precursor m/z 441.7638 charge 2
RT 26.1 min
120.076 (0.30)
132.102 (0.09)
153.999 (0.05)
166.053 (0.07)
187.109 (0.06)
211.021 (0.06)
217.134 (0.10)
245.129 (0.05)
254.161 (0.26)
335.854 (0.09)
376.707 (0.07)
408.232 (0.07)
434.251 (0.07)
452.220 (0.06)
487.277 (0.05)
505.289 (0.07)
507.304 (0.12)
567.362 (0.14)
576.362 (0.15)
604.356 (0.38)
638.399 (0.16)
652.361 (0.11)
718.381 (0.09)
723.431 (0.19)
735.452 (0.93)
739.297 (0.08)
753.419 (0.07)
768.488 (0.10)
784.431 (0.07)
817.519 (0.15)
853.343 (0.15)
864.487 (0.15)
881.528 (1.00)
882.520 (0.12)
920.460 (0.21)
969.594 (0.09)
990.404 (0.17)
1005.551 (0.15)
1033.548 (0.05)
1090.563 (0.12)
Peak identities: 132.102 is y1 +L | 567.362 is y5 | 638.399 is y6 +A | 735.452 is y7 +P | 245.129 is b2 +FP | 652.361 is b6 | 217.134 is a2 | 882.520 is precursor | 434.251 is internal PAHK | 505.289 is internal PAHKA | 604.356 is internal PAHKAV
Candidate: FPAHKAVL (firm)
Mods: none
Backbone bonds with an ion: 5 of 7
Protein match: Zinc finger and BTB domain-containing protein 39 (ZBTB39, O15060)
Order not fixed by the main ion series: H4-A6

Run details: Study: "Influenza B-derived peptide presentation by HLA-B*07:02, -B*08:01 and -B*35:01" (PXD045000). The sample was sourced from Homo sapiens. The sample: strain: C1R.B*07:02; material: B-lymphoblastoid cells; genotype: transfected with HLA-B*07:02; treatment: uninfected; extract: HLA class I peptides immunopurified with W6/32 antibody; fraction: pool 4. The workflow contained no protease digestion step. Instrument of acquisition: Q Exactive.